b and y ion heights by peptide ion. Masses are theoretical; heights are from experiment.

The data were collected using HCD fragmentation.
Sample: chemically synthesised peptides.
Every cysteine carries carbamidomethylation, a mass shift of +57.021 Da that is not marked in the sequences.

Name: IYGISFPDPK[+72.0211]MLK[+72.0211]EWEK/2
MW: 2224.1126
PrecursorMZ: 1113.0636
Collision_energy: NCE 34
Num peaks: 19
147.113 117 y1
276.155 66 y2
277.155 401 b2
334.176 999 b3
447.260 54 b4
462.235 174 y3
591.277 123 y4
618.321 48 y8^2+
666.847 266 y9^2+
772.887 69 y11^2+
791.393 327 y5
846.421 59 y12^2+
904.477 220 y6
1035.518 224 y7
1332.687 881 y9
1447.714 53 y10
1544.766 719 y11
1691.835 78 y12
1778.867 112 y13

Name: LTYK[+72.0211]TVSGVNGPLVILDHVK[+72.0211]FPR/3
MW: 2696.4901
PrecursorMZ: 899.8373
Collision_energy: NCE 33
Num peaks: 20
175.119 658 y1
215.139 591 b2
272.172 356 y2
419.240 320 y3
619.356 188 y4
718.425 177 y5
753.446 244 y12^2+
781.956 230 y13^2+
838.978 204 y14^2+
855.484 377 y6
960.539 399 y17^2+
970.510 664 y7
1010.073 215 y18^2+
1060.597 356 y19^2+
1083.595 716 y8
1192.621 196 b11
1196.679 999 y9
1295.747 332 y10
1505.884 317 y12
1562.905 282 y13

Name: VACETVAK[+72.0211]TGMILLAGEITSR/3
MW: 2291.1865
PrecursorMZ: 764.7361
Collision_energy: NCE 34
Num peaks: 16
171.113 47 b2
175.119 109 y1
262.151 94 y2
363.199 97 y3
476.283 163 y4
605.325 128 y5
662.347 999 y6
733.384 876 y7
846.468 599 y8
959.552 430 y9
1072.636 121 y10
1089.525 37 b10
1203.677 39 y11
1220.565 27 b11
1260.698 61 y12
1361.746 43 y13

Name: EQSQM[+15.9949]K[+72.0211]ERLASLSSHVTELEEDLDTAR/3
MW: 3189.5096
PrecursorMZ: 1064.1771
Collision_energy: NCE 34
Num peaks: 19
175.119 301 y1
258.108 66 b2
347.204 195 y3
575.315 201 y5
690.342 101 y6
764.368 112 y13^2+
819.384 109 y7
851.400 108 y15^2+
948.427 179 y8
951.458 144 y17^2+
986.977 117 y18^2+
1043.519 268 y19^2+
1061.511 173 y9
1190.554 205 y10
1291.601 999 y11
1390.670 480 y12
1527.729 180 y13
1614.761 148 y14
1701.793 195 y15

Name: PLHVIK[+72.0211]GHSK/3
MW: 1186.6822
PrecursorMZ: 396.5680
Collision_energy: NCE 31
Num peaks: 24
147.113 420 y1
174.605 86 b3^2+
186.106 210 y3^2+
211.144 179 b2
214.616 61 y4^2+
224.139 121 b4^2+
234.145 342 y2
280.681 73 b5^2+
314.674 260 y5^2+
348.203 750 b3
371.216 366 y6^2+
380.739 17 b6^2+
420.751 155 y7^2+
428.225 616 y4
447.271 572 b4
477.780 111 b8^2+
489.280 999 y8^2+
521.296 77 b9^2+
545.822 363 y9^2+
628.341 878 y5
741.425 533 y6
760.472 20 b6
840.494 326 y7
954.552 4 b8

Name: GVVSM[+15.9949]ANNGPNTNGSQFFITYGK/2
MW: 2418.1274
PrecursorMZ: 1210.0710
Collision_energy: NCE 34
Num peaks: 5
147.113 230 y1
204.134 428 y2
367.198 653 y3
468.245 999 y4
581.329 373 y5